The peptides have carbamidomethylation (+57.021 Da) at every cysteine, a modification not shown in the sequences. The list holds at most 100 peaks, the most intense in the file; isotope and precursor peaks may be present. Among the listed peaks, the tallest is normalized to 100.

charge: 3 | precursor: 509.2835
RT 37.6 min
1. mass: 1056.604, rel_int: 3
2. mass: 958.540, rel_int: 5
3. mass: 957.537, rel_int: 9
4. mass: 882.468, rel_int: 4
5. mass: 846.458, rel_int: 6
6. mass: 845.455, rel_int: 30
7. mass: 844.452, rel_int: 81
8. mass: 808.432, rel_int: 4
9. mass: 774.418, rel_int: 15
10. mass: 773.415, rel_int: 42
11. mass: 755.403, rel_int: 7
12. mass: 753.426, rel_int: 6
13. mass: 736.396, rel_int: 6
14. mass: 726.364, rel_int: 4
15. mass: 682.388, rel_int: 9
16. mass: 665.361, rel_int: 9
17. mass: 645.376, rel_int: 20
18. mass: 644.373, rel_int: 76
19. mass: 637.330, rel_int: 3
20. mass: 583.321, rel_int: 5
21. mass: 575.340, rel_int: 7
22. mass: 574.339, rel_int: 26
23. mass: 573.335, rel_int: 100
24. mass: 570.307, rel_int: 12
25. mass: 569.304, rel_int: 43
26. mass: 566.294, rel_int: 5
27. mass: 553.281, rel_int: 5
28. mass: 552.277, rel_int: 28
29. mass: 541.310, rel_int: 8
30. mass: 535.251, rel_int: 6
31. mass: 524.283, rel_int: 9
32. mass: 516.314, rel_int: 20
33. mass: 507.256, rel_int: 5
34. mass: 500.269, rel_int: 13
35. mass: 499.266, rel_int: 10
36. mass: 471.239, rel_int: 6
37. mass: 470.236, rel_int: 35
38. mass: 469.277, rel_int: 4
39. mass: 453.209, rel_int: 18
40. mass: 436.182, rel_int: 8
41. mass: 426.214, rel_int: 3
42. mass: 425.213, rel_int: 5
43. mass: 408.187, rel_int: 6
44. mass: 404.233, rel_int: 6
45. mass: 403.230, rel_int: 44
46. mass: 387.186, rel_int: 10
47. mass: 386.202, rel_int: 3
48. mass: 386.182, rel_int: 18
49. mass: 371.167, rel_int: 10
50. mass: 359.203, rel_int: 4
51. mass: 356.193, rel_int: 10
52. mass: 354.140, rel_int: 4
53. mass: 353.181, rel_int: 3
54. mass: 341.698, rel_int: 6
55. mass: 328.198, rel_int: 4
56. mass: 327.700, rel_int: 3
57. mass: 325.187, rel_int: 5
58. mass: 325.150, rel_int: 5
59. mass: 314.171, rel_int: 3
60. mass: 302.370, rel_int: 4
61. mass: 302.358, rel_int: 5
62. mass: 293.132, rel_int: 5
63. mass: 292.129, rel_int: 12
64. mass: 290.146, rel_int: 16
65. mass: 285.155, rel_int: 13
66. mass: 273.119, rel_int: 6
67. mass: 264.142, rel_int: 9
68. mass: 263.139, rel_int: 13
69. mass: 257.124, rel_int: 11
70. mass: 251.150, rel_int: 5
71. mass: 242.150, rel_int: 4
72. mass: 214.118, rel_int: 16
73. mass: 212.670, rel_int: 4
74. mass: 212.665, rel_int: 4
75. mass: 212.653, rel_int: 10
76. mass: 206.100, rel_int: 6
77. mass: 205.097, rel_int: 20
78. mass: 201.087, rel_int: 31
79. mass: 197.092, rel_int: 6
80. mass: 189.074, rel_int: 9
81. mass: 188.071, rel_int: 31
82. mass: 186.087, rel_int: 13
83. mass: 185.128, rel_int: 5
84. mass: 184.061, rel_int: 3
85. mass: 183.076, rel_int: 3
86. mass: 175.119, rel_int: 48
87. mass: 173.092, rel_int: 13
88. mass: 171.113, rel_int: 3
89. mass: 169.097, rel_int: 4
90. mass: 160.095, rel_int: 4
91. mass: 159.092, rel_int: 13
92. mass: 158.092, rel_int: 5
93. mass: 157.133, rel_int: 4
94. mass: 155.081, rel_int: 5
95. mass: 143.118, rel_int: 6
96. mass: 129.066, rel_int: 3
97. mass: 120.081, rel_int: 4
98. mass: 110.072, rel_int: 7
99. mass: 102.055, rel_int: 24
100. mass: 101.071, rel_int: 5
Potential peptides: {"VNAGQVIAEAGLIDR": 0.99}
PTMs: none
Error: +1.7 ppm
Intensity explained: 75%
Bond coverage: 12 of 14
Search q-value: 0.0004
Measured neutral mass: 1524.829 Da
Peaks accounted for: y1 (175.12), y2 (290.15), y3 (403.23), y4 (516.31), y5 (573.34), y6 (644.37), y7 (773.42), y8 (844.45), y9 (957.54), y10 (1056.60), b2 (214.12), b3 (285.16), b5 (470.24), b6 (569.30), b7 (682.39), b8 (753.43), b9 (882.47), y1-NH3 (158.09), y2-NH3 (273.12), y3-NH3 (386.20), y7-H2O (755.40), b2-NH3 (197.09), b4-NH3 (325.15), b5-NH3 (453.21), b6-NH3 (552.28), b7-NH3 (665.36), b8-NH3 (736.40), a6 (541.31), AG internal (129.07), GL-CO internal (143.12), IA-CO internal (157.13), GL internal (171.11), AE-CO internal (173.09), AE-H2O internal (183.08), IA internal (185.13), NA internal (186.09), AE internal (201.09), AGL internal (242.15), AGQ internal (257.12), IAE internal (314.17), AGQV internal (356.19), NAGQ internal (371.17), immonium Q (101.07), immonium E (102.06), y3 13C (404.23), b5 13C (471.24), b6-NH3 13C (553.28), b6 13C (570.31), y5 13C (574.34), y5 13C2 (575.34), y6 13C (645.38), y7 13C (774.42), y8 13C (845.46), y8 13C2 (846.46), y9 13C (958.54)

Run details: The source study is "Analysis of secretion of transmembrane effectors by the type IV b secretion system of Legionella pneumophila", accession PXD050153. Source species: Legionella pneumophila. The peptides come from proteins digested with trypsin. Mass spectrometer Q Exactive, fragmentation HCD.